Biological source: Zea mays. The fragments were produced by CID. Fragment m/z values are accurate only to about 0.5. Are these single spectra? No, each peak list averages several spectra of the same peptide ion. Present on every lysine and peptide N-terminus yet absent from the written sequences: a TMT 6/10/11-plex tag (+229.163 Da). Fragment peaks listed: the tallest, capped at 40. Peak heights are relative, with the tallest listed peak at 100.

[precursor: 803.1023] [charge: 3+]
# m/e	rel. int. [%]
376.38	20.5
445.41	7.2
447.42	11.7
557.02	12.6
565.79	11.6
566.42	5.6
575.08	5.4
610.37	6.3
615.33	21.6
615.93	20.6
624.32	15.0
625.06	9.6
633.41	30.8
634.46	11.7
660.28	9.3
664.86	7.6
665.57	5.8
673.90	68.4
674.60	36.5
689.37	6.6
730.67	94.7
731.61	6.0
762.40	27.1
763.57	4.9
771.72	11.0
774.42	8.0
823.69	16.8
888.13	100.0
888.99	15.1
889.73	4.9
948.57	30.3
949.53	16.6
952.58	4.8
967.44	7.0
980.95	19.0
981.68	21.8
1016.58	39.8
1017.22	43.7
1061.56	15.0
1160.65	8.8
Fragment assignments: y1+ at 376.38; b7++ at 445.41; y2+ at 447.42; b10-H2O++ at 565.79; b10++ at 575.08; y3-H2O+ or b11-H2O++ at 615.33; b11++ or y14+++ at 624.32; y3+ at 633.41; y3+ isotope at 634.46; b12-H2O++ at 664.86; b12++ at 673.90; b13++ at 730.67; y4+ at 762.40; y4+ isotope at 763.57; b6+ at 774.42; b14++ at 823.69; b15++ at 888.13; y5+ at 948.57; y5+ isotope at 949.53; b16++ at 980.95; b17++ at 1016.58; y6+ at 1061.56; y7+ at 1160.65
Peptide: GHGGVHDGTTVVLWEWAK
ID confidence: 99%
PTMs: only the fixed ones
Stretches of unproven order: G1-H6, G8-T10